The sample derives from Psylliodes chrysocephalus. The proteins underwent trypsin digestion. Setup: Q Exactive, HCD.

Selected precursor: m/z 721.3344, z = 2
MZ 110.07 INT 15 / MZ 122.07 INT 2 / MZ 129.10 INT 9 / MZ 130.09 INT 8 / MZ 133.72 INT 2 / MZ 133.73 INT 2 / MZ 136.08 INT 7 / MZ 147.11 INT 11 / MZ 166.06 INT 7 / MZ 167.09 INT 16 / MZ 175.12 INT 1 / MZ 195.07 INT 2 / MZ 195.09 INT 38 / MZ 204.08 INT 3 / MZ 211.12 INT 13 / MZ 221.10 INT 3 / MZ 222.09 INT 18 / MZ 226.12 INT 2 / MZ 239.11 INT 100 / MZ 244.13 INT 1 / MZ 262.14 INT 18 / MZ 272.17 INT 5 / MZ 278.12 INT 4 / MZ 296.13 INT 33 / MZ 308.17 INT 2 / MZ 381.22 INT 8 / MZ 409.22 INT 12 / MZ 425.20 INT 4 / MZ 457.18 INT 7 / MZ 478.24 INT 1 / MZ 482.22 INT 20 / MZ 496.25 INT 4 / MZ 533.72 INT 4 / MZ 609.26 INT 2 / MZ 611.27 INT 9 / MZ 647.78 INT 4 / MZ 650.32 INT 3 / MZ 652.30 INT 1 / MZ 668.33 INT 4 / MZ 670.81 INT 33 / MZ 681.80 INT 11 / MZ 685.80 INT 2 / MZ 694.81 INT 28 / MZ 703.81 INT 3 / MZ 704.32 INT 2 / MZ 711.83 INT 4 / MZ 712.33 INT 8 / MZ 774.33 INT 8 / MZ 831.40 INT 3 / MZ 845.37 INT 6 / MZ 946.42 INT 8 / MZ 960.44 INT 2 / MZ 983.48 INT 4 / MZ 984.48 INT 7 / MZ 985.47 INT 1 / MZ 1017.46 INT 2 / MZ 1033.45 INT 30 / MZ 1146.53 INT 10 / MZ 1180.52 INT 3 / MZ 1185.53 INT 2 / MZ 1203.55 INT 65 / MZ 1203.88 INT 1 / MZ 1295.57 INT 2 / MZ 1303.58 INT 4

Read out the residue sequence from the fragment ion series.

With a charge of 2+, the precursor at m/z 721.3344 amounts to 1440.654 Da as a neutral molecule.

y ladder, starting at 19.018 for water plus a proton, read from the C-terminus:
y1 147.11: +128.09 = K
y2 262.14: +115.03 = D
y3 425.20: +163.06 = Y
y4 482.22: +57.02 = G
y5 611.27: +129.05 = E
y6 774.33: +163.06 = Y
y7 845.37: +71.04 = A
y8 946.42: +101.05 = T
y9 1033.45: +87.03 = S
y10 1146.53: +113.08 = L/I
y11 1203.55: +57.02 = G
Interval from the last y ion to the full peptide (MH+): 238.11 = a gap that may be H + T (this step gives no order)

The b ions, taken from the N-terminus, build up from a proton (1.007):
b2 239.11: +238.10 = a gap that may be H + T (this step gives no order)
b3 296.13: +57.02 = G
b4 409.22: +113.09 = L/I
b5 496.25: +87.03 = S
b7 668.33: +172.08 = a gap that may be A + T (this step gives no order)
b8 831.40: +163.07 = Y
b9 960.44: +129.04 = E
b10 1017.46: +57.02 = G
b11 1180.52: +163.06 = Y
How far from the last b ion to MH+ minus water? 243.13 = a gap that may be D + K, or R + S (this step gives no order)

Combined: {238.10}GLSTAYEGYDK. These steps give only the mass of each gap. Read L as L or I.

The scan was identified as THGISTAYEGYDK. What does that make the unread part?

TH accounts for the 238.10 gap (calc. 238.107).
Total: 1440.652 Da calculated, 1440.654 Da from the precursor.

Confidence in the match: confident
Peaks accounted for: 110.07 -> H immonium; 129.10 -> y1-H2O; 130.09 -> y1-NH3; 136.08 -> Y immonium; 147.11 -> y1; 167.09 -> int HG-CO; 195.09 -> int HG; 211.12 -> a2; 221.10 -> b2-H2O; 239.11 -> b2; 244.13 -> y2-H2O; 262.14 -> y2; 278.12 -> b3-H2O; 296.13 -> b3; 308.17 -> int HGI; 381.22 -> a4; 409.22 -> b4; 425.20 -> y3; 478.24 -> b5-H2O; 482.22 -> y4; 496.25 -> b5; 611.27 -> y5; 650.32 -> b7-H2O; 668.33 -> b7; 670.81 -> y12 2+; 712.33 -> prec-H2O 2+; 774.33 -> y6; 831.40 -> b8; 845.37 -> y7; 946.42 -> y8; 960.44 -> b9; 1017.46 -> b10; 1033.45 -> y9; 1146.53 -> y10; 1180.52 -> b11; 1185.53 -> y11-H2O; 1203.55 -> y11